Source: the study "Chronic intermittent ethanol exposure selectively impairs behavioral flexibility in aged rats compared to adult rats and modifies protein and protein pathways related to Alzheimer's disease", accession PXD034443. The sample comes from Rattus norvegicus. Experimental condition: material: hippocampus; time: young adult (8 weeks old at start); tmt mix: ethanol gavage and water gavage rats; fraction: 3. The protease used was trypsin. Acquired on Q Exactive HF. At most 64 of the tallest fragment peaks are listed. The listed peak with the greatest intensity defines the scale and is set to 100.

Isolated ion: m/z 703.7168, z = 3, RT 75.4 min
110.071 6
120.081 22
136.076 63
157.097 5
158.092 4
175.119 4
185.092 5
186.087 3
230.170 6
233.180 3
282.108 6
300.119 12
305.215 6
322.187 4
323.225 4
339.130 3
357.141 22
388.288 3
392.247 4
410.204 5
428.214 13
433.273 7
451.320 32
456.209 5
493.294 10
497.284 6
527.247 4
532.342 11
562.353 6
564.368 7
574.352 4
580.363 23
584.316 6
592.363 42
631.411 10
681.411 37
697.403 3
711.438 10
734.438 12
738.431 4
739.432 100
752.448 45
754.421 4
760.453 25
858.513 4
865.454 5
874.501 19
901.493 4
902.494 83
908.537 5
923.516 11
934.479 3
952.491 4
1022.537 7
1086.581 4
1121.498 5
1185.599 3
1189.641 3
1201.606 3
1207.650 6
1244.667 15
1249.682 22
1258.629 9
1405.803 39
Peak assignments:
m/z 451.32: y1 +K(+304.21)
m/z 580.36: y2 +E
m/z 681.41: y3 +T
m/z 752.45: y4 +A
m/z 908.54: y6 +GV
m/z 1207.65: y9 +PSD
m/z 392.25: b1 +(+304.21)-S
m/z 493.29: b2 +T
m/z 592.36: b3 +V
m/z 739.43: b4 +F
m/z 902.49: b5 +Y
m/z 1086.58: b7 +PS
m/z 1201.61: b8 +D
m/z 1258.63: b9 +G
m/z 562.35: y2-H2O
m/z 734.44: y4-H2O
m/z 1189.64: y9-H2O
m/z 574.35: b3-H2O
m/z 564.37: a3
m/z 711.44: a4
m/z 874.50: a5
m/z 157.10: internal GV
m/z 185.09: internal PS
m/z 282.11: internal PSD-H2O
m/z 300.12: internal PSD
m/z 357.14: internal PSDG
m/z 456.21: internal PSDGV
m/z 527.25: internal PSDGVA
m/z 120.08: immonium F
m/z 136.08: immonium Y
m/z 305.22: whole tag
Interpretation: (+304.21)-STVFYPSDGVATEK(+304.21)
Match confidence: near certain, 99%
Chemical formula: C83[13C]14H151N17[15N]4O30
Precursor error: -0.1 ppm
Protein: Transketolase (Tkt, P50137)
Protein's organism: Rattus norvegicus
Measured neutral mass: 2108.129 Da
Peptide ends: one end was not made by the enzyme
Order not fixed by the main ion series: P6-S7